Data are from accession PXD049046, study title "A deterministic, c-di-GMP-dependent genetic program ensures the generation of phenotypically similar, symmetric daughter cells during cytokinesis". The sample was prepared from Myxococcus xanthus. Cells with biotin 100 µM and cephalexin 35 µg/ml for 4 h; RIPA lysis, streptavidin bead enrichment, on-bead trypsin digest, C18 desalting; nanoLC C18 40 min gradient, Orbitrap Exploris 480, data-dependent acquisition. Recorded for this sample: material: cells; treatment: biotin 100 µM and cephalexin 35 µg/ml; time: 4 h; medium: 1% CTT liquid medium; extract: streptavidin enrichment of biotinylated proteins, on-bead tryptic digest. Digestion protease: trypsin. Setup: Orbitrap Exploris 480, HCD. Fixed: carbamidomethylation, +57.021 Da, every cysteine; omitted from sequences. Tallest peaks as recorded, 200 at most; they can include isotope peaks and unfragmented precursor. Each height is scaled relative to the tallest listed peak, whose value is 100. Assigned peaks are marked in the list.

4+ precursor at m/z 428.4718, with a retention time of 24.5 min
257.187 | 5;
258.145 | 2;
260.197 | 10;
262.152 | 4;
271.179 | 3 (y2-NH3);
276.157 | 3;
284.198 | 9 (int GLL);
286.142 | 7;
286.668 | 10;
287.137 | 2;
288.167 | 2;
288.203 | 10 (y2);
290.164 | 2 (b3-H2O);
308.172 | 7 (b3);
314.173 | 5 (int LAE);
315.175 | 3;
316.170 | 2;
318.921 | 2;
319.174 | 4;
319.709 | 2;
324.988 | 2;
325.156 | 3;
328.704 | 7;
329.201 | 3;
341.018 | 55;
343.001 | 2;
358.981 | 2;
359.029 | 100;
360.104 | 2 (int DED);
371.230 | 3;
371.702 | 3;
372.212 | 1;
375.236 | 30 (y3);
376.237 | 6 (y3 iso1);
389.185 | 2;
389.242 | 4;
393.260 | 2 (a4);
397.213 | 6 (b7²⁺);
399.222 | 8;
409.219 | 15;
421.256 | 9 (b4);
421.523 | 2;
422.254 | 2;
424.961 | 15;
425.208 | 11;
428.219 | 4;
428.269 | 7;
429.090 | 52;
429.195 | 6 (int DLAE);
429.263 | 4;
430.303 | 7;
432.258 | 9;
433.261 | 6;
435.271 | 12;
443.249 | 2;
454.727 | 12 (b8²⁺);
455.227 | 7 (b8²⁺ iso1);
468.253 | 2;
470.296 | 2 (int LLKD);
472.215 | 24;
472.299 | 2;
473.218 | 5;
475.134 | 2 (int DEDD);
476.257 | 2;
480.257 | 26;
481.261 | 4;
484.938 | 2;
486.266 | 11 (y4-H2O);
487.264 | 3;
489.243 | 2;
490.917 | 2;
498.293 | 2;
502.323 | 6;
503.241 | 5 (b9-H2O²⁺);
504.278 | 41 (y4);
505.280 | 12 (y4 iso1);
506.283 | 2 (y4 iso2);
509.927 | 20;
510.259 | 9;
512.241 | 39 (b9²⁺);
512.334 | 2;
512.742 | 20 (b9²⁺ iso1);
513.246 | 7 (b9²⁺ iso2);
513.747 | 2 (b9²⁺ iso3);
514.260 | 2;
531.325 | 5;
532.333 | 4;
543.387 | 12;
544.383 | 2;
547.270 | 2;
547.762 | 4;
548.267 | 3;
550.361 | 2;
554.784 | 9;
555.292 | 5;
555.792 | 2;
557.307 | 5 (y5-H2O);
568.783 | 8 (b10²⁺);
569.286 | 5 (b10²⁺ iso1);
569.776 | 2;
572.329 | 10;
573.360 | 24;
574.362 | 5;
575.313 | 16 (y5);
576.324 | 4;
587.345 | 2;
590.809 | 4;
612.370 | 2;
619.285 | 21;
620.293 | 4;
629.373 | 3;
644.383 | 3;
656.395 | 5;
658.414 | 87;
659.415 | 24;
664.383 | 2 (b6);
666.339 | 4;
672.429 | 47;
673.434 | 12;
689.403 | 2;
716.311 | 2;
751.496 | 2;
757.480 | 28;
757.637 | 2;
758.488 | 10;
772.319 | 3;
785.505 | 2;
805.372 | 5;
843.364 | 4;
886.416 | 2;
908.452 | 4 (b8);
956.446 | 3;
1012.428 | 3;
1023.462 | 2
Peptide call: HGLLKDEDDLAESLR - 99%
Mods: none
Monoisotopic mass: 1709.8584 Da
Precursor mass error: -0.2 ppm
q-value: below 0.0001
Taxon: Myxococcus xanthus
Stretches of unproven order: H1-L3, K5-D6, L14-R15